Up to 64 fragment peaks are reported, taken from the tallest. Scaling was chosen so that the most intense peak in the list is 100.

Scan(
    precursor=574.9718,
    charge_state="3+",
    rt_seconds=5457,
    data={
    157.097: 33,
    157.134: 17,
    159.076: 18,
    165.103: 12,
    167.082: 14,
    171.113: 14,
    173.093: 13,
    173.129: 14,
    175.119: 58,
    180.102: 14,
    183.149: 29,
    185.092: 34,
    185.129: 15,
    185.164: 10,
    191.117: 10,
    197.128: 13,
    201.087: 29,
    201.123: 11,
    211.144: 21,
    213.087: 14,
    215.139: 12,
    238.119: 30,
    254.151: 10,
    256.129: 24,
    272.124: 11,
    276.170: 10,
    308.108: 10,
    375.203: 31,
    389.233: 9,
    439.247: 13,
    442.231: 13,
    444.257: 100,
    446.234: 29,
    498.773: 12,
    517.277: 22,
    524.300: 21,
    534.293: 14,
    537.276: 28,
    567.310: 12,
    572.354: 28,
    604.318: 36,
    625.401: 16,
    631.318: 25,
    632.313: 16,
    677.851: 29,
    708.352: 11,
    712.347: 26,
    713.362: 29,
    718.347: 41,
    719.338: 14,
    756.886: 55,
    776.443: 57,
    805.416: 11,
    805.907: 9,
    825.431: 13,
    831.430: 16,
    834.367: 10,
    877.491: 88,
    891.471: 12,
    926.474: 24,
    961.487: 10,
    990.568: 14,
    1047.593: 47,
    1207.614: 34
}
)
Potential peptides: {"IPSAFC[Carbamidomethyl]GLTGFKPTAR": 0.99}
Mods: carbamidomethylation on C6; Formula: C78H123N21O21S; Calculated mass: 1721.8923 Da; Error: +0.7 ppm; Backbone bonds with an ion: 12 of 15; Protein: Amidase (gatA3, Q1LM20); Location: 181-196; Organism: Cupriavidus metallidurans; Neutral mass: 1721.894 Da; Order taken from the database: G10-F11, P13-A15
Matched peaks:
157.097 int. PS-CO
159.076 int. SA
165.103 y3-H2O++
167.082 int. PS-H2O
171.113 int. GL
173.093 int. TA
175.119 y1
183.149 a2
185.092 int. PS
197.128 int. LT-H2O
211.144 b2
215.139 int. LT
238.119 int. PSA-H2O
256.129 int. PSA
276.170 int. FK
308.108 int. FC[Carbamidomethyl]
439.247 y8++
444.257 y4
524.300 y10++
537.276 y15+++
572.354 y5
604.318 y11++
631.318 b12-H2O++
677.851 y12++
713.362 y13++
756.886 y14++
776.443 y7
805.416 y15++
877.491 y8
990.568 y9
1047.593 y10
1207.614 y11

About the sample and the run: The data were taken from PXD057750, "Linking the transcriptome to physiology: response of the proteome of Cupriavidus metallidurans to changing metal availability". The biological source of the sample is Cupriavidus metallidurans CH34. Conditions of this sample: medium: Tris-buffered mineral salt medium with sodium gluconate. Digestion of the proteins employed trypsin. Instrument = Orbitrap Exploris 480; fragmentation = HCD.